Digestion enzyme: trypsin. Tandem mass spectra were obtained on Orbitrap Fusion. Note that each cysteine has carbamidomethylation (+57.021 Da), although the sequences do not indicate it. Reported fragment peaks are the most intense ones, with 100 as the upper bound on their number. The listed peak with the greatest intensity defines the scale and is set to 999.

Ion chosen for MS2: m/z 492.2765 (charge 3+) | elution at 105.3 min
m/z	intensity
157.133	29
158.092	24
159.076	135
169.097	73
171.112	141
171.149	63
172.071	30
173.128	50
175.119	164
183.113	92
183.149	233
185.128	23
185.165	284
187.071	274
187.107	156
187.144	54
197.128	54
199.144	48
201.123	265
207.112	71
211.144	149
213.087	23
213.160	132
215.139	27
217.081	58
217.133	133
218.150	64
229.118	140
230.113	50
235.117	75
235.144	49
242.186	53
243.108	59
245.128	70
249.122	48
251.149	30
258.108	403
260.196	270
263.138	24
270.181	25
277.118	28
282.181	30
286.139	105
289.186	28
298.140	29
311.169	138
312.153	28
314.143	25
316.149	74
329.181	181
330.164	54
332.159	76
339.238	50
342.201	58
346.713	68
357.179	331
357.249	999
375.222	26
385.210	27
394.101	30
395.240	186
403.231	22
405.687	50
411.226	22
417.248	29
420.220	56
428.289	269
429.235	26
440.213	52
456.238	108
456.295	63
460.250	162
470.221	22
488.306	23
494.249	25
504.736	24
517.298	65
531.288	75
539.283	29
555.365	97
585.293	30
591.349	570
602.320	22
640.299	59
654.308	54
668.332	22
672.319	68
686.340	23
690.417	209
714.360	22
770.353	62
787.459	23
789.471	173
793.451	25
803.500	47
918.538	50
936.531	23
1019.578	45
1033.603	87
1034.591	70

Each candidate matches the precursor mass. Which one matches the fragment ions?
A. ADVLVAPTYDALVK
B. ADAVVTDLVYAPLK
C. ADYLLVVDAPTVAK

B, ADAVVTDLVYAPLK. Ion types: b and y; matched: 2 for A, 11 for B and 2 for C.

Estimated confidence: 99%
Labelled peaks: 159.076 is a2; 169.097 is internal AP; 171.112 is internal AV; 171.149 is internal VV-28; 173.128 is internal VT-28; 183.113 is internal VT-18; 183.149 is internal PL-28; 185.165 is internal LV-28; 187.071 is b2; 199.144 is internal VV; 201.123 is internal VT; 211.144 is internal PL; 213.160 is internal LV; 217.081 is internal TD; 229.118 is internal DL; 230.113 is a3; 235.144 is internal VY-28; 242.186 is y2-18; 258.108 is b3; 260.196 is y2; 263.138 is internal VY; 270.181 is internal AVV; 282.181 is internal APL; 286.139 is internal DAV; 298.140 is internal VTD-18; 312.153 is internal TDL-18; 316.149 is internal VTD; 329.181 is a4; 330.164 is internal TDL; 332.159 is internal YAP; 339.238 is y3-18; 357.179 is b4; 357.249 is y3; 385.210 is internal DAVV; 428.289 is y4; 429.235 is internal VTDL; 539.283 is b6-18; 591.349 is y5; 654.308 is b7-18; 672.319 is b7; 690.417 is y6; 803.500 is y7; 1019.578 is y9